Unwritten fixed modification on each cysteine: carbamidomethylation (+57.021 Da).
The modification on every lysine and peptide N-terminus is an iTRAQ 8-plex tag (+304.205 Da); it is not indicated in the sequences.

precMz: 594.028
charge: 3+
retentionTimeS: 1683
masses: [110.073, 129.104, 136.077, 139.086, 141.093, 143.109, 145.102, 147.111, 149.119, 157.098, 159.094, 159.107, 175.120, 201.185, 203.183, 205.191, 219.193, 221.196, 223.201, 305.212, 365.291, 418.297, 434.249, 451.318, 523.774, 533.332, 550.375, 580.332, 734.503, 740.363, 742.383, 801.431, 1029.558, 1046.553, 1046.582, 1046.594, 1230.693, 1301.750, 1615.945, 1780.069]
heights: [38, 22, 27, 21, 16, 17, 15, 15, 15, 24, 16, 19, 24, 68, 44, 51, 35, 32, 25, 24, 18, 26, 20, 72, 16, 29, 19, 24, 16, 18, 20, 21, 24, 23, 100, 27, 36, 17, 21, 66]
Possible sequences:
  LDRELDLAVK (very high)
Modified residues: only the fixed ones; Formula: C65[13C]14H138N20[15N]2O23; Intensity explained: 38%; Backbone bonds with an ion: 6 of 9; Protein match: Tetratricopeptide repeat protein 38 (TTC38, A0ABI8A2Z4); Position in protein: 59-68; Protein's organism: Felis catus; Observed mass: 1779.062 Da
Annotated peaks: tag ion at 305.21, b1 at 418.30, y1 at 451.32, b2 at 533.33, b7²⁺ at 580.33, y4 at 734.50, b4-NH3 at 801.43, b6-NH3 at 1029.56, b6 at 1046.58, b8 at 1230.69, precursor at 1780.07

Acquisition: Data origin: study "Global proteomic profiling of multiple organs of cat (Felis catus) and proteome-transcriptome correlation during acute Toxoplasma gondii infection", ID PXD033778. The sample under study is from Felis catus. Sample details: time: 7 days post-infection. Enzyme used for proteolysis: trypsin. The instrument used was TripleTOF 5600.